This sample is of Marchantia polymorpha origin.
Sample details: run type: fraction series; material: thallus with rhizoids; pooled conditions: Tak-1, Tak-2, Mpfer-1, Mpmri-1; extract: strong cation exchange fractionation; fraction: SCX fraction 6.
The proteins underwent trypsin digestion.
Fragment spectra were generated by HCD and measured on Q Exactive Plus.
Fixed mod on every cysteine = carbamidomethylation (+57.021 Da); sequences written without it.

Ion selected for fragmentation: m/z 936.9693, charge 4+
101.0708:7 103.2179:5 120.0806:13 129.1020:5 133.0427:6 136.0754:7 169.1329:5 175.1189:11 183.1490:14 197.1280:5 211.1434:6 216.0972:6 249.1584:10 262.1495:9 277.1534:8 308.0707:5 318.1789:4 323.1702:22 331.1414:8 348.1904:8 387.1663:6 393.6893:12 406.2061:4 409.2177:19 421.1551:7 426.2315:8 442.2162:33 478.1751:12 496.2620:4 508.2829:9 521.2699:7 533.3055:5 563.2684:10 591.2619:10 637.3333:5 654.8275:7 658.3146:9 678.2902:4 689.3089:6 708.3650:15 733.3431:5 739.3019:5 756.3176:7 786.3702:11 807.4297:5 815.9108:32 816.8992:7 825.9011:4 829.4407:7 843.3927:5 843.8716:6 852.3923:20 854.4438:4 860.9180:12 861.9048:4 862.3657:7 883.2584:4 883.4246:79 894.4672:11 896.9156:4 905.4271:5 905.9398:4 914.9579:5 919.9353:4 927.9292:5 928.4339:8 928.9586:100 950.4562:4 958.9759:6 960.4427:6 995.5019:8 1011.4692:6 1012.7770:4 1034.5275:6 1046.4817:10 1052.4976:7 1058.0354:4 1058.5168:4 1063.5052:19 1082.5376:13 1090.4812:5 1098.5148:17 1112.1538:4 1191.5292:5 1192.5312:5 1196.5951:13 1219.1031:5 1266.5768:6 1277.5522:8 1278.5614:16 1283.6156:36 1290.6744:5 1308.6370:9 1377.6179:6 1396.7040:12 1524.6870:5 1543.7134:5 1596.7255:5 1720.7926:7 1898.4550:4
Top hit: QSNTSHTPPLPPQTYAPVPTPPQPISQPPPNESSR
Confidence: 90%
Calculated mass: 3743.8544 Da | Precursor error: -1.7 ppm | Intensity explained: 40% | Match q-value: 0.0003 | Taxon: Marchantia polymorpha | Order taken from the database: Q1-S2, N3-T7, P8-L10, P11-A16, P17-V18, P19-T20, P21-Q23, P24-I25, P30-S33
Fragment ions: a1 (101.0708), immonium Y (136.0754), y1 (175.1189), b2 (216.0972), y2 (262.1495), internal PPQ (323.1702), y7++ (393.6893), internal PPPN (406.2061), internal QPIS (426.2315), y8++ (442.2162), internal PTPPQ (521.2699), internal PLPPQ (533.3055), y12++ (654.8275), internal PPQTYA (658.3146), y6 (689.3089), b7-NH3 (739.3019), b7 (756.3176), y7 (786.3702), y15++ (815.9108), b16-NH3++ (852.3923), b16++ (860.9180), y8 (883.4246), y17++ (914.9579), b18-NH3++ (950.4562), b18++ (958.9759), y9 (1011.4692), b10-NH3 (1046.4817), b20++ (1058.0354), b10 (1063.5052), y10 (1098.5148), b23++ (1219.1031), y12 (1308.6370)
Probably mixed in: AVCM[Oxidation]ISNSTSVAEVFSR/2 at m/z 937.44, with b3 (331.1414), y3 (409.2177), b4 (478.1751), y4 (508.2829), b5 (591.2619), b6 (678.2902), y6 (708.3650), y7 (807.4297), y8 (894.4672), y10 (1082.5376), y12 (1283.6156), y13 (1396.7040)